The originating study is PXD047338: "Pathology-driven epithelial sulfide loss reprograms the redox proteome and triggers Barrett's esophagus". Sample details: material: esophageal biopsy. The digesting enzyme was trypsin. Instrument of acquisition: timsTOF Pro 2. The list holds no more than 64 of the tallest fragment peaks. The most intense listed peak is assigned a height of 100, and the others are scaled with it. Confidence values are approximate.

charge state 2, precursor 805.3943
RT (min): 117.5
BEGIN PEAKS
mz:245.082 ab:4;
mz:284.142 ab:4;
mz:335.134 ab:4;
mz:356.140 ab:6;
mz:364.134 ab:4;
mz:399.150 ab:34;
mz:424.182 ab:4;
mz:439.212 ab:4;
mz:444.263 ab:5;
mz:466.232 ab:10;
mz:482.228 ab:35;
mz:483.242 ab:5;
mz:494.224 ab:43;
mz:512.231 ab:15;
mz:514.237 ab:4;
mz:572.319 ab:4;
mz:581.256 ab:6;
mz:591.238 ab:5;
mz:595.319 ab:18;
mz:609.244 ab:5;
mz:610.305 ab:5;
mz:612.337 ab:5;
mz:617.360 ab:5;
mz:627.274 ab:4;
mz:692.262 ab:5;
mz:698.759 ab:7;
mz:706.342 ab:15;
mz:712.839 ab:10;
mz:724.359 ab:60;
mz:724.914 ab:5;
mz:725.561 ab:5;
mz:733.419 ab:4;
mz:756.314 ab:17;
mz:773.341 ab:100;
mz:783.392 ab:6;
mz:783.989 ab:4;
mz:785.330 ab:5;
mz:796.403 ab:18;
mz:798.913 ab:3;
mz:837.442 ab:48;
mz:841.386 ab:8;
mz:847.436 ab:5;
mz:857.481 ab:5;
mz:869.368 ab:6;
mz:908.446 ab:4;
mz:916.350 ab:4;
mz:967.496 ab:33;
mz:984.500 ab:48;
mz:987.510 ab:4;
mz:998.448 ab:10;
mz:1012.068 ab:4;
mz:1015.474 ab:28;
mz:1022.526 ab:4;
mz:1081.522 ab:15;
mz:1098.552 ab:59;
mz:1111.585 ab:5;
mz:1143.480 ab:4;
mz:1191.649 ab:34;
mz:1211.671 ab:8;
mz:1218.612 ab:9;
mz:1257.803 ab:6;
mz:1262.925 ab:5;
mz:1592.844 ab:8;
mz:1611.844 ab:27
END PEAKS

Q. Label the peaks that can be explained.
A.
y4: 482.228
y5 +I: 595.319
y6 +E: 724.359
y7 +L: 837.442
y8 +F: 984.500
y9 +N: 1098.552
b4: 399.150
b5 +L: 512.231
b7 +NF: 773.341
b9 +LE: 1015.474
y6-H2O: 706.342
y8-NH3: 967.496
y9-NH3: 1081.522
b5-H2O: 494.224
b6-NH3: 609.244
b7-NH3: 756.314
b9-NH3: 998.448

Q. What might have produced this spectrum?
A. [-17.0265]-QGETLNFLEIGYSR
Probability: 99%

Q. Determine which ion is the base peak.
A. That's b7 at m/z 773.341, in other words the first 7 residues (QGETLNF), charge 1+.

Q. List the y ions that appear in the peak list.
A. y4, y5, y6, y7, y8 and y9.

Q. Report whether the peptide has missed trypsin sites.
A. The peptide contains none.